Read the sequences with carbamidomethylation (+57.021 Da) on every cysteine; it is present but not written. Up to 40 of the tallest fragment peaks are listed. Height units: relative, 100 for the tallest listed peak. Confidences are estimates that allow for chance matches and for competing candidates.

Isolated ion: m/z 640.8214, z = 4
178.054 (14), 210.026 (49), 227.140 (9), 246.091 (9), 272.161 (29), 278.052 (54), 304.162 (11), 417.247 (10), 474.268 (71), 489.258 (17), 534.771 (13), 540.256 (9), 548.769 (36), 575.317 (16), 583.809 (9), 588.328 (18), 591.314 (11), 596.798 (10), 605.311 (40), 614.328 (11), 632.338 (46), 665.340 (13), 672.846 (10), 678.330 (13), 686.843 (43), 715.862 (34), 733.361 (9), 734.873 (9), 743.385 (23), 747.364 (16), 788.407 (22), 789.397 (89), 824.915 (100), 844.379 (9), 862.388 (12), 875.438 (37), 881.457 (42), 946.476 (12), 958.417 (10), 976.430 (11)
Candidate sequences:
1. (+43.01)-NEKGRPSFHLYLVNDDGTGLER, probability 40%
2. NEK(+43.01)GRPSFHLYLVNDDGTGLER, probability 35%
3. something unlisted, probability 25%
The doubt is over which residue is modified.
Observed mass: 2559.256 Da
Annotated peaks (best match): 272.161 is internal-TGL, 304.162 is y2, 417.247 is y3, 474.268 is y4, 540.256 is b9-NH3²⁺, 548.769 is b9²⁺, 575.317 is y5, 596.798 is b10-NH3²⁺, 605.311 is b10²⁺, 614.328 is y6-H2O, 632.338 is y6, 678.330 is b11-NH3²⁺, 686.843 is b11²⁺, 734.873 is b12-NH3²⁺, 743.385 is b12²⁺, 747.364 is y7, 844.379 is y8-H2O, 862.388 is y8, 958.417 is y9-H2O, 976.430 is y9

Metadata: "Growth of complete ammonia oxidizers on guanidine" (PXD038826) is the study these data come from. Organism(s): Candidatus Nitrospira inopinata. Protein cleavage by trypsin. Spectra were recorded on Q Exactive HF using HCD fragmentation.